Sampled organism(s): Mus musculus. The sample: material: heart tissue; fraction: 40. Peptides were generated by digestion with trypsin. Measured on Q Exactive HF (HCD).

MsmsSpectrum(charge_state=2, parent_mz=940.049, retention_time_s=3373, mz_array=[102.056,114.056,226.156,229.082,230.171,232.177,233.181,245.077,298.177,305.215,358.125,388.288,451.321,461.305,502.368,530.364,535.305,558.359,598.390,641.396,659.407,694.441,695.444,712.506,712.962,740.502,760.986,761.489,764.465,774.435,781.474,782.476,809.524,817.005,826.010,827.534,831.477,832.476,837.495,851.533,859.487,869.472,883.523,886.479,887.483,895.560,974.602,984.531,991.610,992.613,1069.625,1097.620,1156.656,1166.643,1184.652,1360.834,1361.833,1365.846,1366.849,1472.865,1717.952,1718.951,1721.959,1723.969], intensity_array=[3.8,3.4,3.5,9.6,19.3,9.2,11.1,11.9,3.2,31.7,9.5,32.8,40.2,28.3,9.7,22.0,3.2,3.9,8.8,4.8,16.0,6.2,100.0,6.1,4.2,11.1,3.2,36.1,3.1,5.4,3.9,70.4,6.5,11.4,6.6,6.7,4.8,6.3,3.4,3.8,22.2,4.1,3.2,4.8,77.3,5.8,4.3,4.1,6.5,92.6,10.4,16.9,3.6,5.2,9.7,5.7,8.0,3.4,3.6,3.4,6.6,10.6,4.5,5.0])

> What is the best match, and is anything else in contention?
(ac)-ADEPK(tmtpro)PISPFK(tmtpro) 99%

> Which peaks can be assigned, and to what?
451.321 -> y1, 598.390 -> y2, 695.444 -> y3, 782.476 -> y4, 895.560 -> y5, 992.613 -> y6, 712.962 -> y7++, 761.489 -> y8++, 826.010 -> y9++, 883.523 -> y10++, 114.056 -> b1, 229.082 -> b2, 358.125 -> b3, 887.483 -> b5, 984.531 -> b6, 1097.620 -> b7, 1184.652 -> b8, 764.465 -> y4-H2O, 974.602 -> y6-H2O, 817.005 -> y9-H2O++, 869.472 -> b5-H2O, 1166.643 -> b8-H2O, 859.487 -> a5, 1069.625 -> a7, 1156.656 -> a8, 245.077 -> int DE, 298.177 -> int PIS, 502.368 -> int PK(tmtpro)-CO, 530.364 -> int PK(tmtpro), 641.396 -> int EPK(tmtpro)-H2O, 659.407 -> int EPK(tmtpro), 740.502 -> int PK(tmtpro)PI, 774.435 -> int DEPK(tmtpro), 827.534 -> int PK(tmtpro)PIS, 102.056 -> immonium E, 305.215 -> tag ion

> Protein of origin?
Mitochondrial carnitine/acylcarnitine carrier protein (Slc25a20, Q9Z2Z6), residues 2 to 12.

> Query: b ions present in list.
b1, b2, b3, b5, b6, b7 and b8.

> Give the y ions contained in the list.
y1, y2, y3, y4, y5, y6, y7, y8, y9 and y10.

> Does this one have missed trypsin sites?
No, none.